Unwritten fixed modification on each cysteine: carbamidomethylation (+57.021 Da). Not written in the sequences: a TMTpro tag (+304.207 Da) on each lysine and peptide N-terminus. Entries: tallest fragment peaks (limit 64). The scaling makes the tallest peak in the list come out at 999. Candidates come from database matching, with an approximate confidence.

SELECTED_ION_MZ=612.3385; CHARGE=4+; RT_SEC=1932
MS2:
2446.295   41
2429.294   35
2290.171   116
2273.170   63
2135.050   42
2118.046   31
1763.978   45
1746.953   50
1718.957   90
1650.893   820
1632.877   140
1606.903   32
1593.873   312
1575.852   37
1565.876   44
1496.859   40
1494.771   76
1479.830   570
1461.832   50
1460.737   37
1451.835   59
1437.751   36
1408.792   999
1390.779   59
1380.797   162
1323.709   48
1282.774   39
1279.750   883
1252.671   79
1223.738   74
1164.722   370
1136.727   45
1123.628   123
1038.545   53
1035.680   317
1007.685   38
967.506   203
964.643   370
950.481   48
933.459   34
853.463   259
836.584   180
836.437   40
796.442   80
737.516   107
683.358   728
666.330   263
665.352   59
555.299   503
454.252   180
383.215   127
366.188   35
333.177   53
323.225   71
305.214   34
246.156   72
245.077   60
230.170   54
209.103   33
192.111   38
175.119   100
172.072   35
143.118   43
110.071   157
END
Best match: KVQAEDEANGLQTAHAR
Match confidence: 0.99
Mods: only the fixed ones
Chemical formula: C91[13C]14H174N28[15N]4O34
Error: +1.1 ppm
Matched intensity: 87%
Backbone bonds with an ion: 16 of 16
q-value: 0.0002
Neutral mass: 2445.325 Da
Order taken from the database: none
What each peak is: [(1408.792, "b7+"), (1279.750, "b6+"), (1650.893, "b10+"), (683.358, "y6+"), (1479.830, "b8+"), (555.299, "y5+"), (1164.722, "b5+"), (964.643, "b3+"), (1035.680, "b4+"), (1593.873, "b9+"), (666.330, "y6-NH3+"), (853.463, "y8+"), (967.506, "y9+"), (454.252, "y4+"), (836.584, "b2+"), (1380.797, "a7+"), (110.071, "Imm-H"), (1632.877, "b10-H2O+"), (383.215, "y3+"), (737.516, "b1+"), (175.119, "y1+"), (796.442, "y7+"), (246.156, "y2+"), (245.077, "int ED"), (665.352, "y6-H2O+"), (1390.779, "b7-H2O+"), (1451.835, "a8+"), (333.177, "y6-H2O++"), (1038.545, "y10+"), (1746.953, "b11-NH3+"), (950.481, "y9-NH3+"), (1763.978, "b11+"), (1136.727, "a5+"), (1565.876, "a9+"), (836.437, "y8-NH3+"), (192.111, "y3++"), (1007.685, "a4+"), (1575.852, "b9-H2O+"), (172.072, "int NG"), (366.188, "y3-NH3+"), (305.214, "whole tag"), (209.103, "int AH")]

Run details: This sample is of Rattus norvegicus origin. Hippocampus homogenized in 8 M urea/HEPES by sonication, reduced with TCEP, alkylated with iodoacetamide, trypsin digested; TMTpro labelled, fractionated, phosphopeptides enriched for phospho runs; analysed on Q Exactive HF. The sample: material: hippocampus; time: young adult (8 weeks old at start); tmt mix: ethanol gavage and water gavage rats; fraction: 23. For digestion, trypsin was used. The instrument in this experiment was Q Exactive HF.